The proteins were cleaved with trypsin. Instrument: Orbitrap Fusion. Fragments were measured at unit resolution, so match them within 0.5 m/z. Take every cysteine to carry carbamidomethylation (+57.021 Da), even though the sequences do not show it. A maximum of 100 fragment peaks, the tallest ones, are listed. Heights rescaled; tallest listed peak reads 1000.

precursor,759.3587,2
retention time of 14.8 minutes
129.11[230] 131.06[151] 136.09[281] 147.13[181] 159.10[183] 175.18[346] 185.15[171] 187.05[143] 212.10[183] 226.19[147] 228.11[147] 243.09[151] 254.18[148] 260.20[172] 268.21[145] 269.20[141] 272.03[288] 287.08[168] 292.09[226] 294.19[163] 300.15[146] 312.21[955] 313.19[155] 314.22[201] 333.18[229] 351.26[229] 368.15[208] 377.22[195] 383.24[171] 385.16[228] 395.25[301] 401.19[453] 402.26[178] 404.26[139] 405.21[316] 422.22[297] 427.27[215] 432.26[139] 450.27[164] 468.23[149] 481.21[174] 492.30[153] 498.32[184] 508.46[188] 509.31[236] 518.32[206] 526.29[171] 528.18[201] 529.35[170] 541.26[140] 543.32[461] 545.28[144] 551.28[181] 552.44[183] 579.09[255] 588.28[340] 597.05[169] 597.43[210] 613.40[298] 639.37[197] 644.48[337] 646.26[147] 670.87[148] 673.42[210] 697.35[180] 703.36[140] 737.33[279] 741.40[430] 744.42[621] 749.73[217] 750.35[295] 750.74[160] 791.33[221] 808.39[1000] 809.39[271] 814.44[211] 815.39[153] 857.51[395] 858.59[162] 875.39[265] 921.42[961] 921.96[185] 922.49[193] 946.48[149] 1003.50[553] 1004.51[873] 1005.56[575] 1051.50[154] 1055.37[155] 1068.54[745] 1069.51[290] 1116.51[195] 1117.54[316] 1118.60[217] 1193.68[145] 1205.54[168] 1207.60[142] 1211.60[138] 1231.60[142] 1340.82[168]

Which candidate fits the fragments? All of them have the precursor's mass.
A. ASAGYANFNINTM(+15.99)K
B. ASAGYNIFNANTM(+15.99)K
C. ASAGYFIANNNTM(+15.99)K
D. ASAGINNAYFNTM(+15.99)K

It is C, ASAGYFIANNNTM(+15.99)K. For the b and y ions, the match counts are 10 for A, 10 for B, 15 for C and 10 for D.

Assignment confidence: confident
Peak identities:
m/z 808.39: y7+
m/z 921.42: y8+
m/z 1068.54: y9+
m/z 395.25: y3+
m/z 422.22: a5+
m/z 750.35: precursor-H2O++
m/z 1069.51: y9+ 13C
m/z 136.09: immonium Y
m/z 737.33: y6+
m/z 809.39: y7+ 13C
m/z 509.31: y4+
m/z 129.11: y1-H2O+
m/z 791.33: y7-NH3+
m/z 597.43: b6+
m/z 377.22: y3-H2O+
m/z 159.10: b2+
m/z 212.10: b3-H2O+
m/z 147.13: y1+
m/z 287.08: b4+
m/z 450.27: b5+
m/z 294.19: y2+
m/z 1051.50: y9-NH3+
m/z 131.06: a2+
m/z 1231.60: y10+
m/z 1207.60: b12-NH3+
m/z 432.26: b5-H2O+